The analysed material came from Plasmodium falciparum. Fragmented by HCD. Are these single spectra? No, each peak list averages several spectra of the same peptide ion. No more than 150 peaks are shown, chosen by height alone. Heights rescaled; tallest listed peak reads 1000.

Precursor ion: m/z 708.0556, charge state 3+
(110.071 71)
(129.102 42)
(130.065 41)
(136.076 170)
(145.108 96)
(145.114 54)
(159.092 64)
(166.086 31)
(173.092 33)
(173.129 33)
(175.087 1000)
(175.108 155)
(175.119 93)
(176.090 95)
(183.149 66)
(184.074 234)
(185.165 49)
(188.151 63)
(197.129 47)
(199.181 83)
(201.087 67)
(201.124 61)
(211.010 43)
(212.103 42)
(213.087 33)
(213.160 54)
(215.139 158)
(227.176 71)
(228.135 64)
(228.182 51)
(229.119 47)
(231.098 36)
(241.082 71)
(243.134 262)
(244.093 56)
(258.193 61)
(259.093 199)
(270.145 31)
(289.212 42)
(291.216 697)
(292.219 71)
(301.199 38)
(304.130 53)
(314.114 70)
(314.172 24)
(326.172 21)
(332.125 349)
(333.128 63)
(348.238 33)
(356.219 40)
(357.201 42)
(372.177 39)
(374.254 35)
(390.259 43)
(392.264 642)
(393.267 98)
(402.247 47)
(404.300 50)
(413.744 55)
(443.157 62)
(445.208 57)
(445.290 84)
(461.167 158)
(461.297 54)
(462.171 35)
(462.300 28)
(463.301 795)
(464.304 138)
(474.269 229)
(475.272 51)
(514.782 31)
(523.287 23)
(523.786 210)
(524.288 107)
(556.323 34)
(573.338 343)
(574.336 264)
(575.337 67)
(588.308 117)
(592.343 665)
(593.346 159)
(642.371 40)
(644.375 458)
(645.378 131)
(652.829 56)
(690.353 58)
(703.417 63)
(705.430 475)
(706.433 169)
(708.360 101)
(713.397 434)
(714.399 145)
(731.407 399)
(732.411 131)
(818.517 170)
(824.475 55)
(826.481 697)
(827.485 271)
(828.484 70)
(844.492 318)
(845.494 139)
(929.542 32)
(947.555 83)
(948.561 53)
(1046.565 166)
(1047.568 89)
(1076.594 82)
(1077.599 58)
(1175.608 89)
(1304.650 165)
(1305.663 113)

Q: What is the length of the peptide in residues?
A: 16 residues.

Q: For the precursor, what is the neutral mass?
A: Taking the proton mass 1.00728 off the m/z and then multiplying by 3 gives 2121.145 Da.

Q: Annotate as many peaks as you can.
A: {"291.216": "y1 +K[iTRAQ4plex]", "392.264": "y2 +T", "463.301": "y3 +A", "592.343": "y4 +E", "705.430": "y5 +L", "818.517": "y6 +L", "947.555": "y7 +E", "1076.594": "y8 +E", "258.193": "b1 +[iTRAQ4plex]-L", "474.269": "b3 +SE", "573.338": "b4 +V", "644.375": "b5 +A", "731.407": "b6 +S", "844.492": "b7 +L", "1046.565": "b8 +W[Oxidation]", "1175.608": "b9 +E", "1304.650": "b10 +E", "374.254": "y2-H2O", "445.290": "y3-H2O", "574.336": "y4-H2O", "929.542": "y7-H2O", "713.397": "b6-H2O", "826.481": "b7-H2O", "703.417": "a6", "173.092": "AT internal", "173.129": "SL-CO internal", "199.181": "LL-CO internal", "201.087": "EA internal", "201.124": "SL internal", "215.139": "EL-CO internal", "227.176": "LL internal", "229.119": "EV internal", "231.098": "EE-CO internal", "241.082": "EE-H2O internal", "243.134": "EL internal", "259.093": "EE internal", "304.130": "W[Oxidation]E-CO internal", "314.114": "W[Oxidation]E-H2O internal", "314.172": "LEA internal", "332.125": "W[Oxidation]E internal", "356.219": "ELL internal", "372.177": "EEL internal", "443.157": "W[Oxidation]EE-H2O internal", "445.208": "LW[Oxidation]E internal", "461.167": "W[Oxidation]EE internal", "159.092": "immonium W", "145.108": "intact tag", "292.219": "y1 iso1", "333.128": "W[Oxidation]E internal iso1", "393.267": "y2 iso1", "462.171": "W[Oxidation]EE internal iso1", "464.304": "y3 iso1", "475.272": "b3 iso1", "575.337": "y4-H2O iso1", "593.346": "y4 iso1", "645.378": "b5 iso1", "706.433": "y5 iso1", "714.399": "b6-H2O iso1", "732.411": "b6 iso1", "827.485": "b7-H2O iso1", "828.484": "b7-H2O iso2", "845.494": "b7 iso1", "948.561": "y7 iso1", "1047.568": "b8 iso1", "1077.599": "y8 iso1", "1305.663": "b10 iso1"}

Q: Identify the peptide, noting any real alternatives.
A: {"[iTRAQ4plex]-LSEVASLW[Oxidation]EELLEATK[iTRAQ4plex]": "confident"}

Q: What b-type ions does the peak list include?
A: b1, b3, b4, b5, b6, b7, b8, b9 and b10.